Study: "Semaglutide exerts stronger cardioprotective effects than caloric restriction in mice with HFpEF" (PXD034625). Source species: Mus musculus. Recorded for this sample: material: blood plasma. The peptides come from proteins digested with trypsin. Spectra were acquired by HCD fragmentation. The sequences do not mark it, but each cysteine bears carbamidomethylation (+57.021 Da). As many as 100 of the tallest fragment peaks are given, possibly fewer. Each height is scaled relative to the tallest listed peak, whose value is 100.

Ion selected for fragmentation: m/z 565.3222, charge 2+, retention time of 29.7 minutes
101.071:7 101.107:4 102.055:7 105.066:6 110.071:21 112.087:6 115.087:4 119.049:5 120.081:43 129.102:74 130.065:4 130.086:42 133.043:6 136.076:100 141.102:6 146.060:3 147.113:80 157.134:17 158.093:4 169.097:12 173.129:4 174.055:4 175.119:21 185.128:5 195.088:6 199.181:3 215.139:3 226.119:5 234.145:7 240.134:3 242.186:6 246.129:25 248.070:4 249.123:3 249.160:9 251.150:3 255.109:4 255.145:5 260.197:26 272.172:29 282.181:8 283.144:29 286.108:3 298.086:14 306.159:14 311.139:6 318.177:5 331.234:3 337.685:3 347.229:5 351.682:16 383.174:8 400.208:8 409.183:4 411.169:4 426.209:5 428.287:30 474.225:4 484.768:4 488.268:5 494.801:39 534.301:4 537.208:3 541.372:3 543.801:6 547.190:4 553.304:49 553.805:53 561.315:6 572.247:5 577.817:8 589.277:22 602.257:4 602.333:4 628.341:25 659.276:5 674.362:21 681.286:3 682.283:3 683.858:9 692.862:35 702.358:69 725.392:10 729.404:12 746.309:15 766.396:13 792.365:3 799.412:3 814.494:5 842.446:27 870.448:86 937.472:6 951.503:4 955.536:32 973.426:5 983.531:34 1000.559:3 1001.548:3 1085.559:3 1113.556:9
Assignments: y1 = 147.113 | y2 = 260.197 | y3 = 331.234 | y4 = 428.287 | y5 = 541.372 | y8 2+ = 494.801 | b3 = 426.209 | b4 = 589.277 | b5 = 702.358 | b5 2+ = 351.682 | b6 = 799.412 | b6 2+ = 400.208 | b7 = 870.448 | b8 = 983.531 | y1-H2O = 129.102 | y1-NH3 = 130.086 | y2-H2O = 242.186 | b3-NH3 = 409.183 | b4-NH3 = 572.247 | a5 = 674.362 | a7 = 842.446 | a8 = 955.536 | int. LPA = 282.181 | int. RQYL = 561.315 | Imm-Q = 101.071 | Imm-K = 101.107 | Imm-R-NH3 = 112.087 | Imm-Y = 136.076
Candidate peptides:
- (+26.02)-DRQYLPALK [0.60]